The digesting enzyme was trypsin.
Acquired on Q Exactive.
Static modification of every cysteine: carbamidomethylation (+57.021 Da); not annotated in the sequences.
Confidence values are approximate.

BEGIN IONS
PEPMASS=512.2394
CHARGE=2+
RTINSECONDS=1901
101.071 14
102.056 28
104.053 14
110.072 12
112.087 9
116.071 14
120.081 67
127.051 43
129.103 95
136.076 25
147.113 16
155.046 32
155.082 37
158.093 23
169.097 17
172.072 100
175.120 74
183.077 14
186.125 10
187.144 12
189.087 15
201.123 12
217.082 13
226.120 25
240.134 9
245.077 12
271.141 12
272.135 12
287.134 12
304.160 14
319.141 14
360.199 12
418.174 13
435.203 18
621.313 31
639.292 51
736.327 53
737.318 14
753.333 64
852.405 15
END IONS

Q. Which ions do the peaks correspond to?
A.
mz,ion
175.120,y1 +R
304.160,y2 +E
435.203,y3 +M
639.292,y5 +GF
753.333,y6 +N
852.405,y7 +V
172.072,b2 +GN
271.141,b3 +V
158.093,y1-NH3
287.134,y2-NH3
418.174,y3-NH3
155.046,b2-NH3
319.141,int NGF
102.056,imm E
104.053,imm M
112.087,imm R-NH3
120.081,imm F

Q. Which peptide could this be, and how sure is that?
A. GNVNGFMER
Match confidence: secure, 99%
Alternatives: -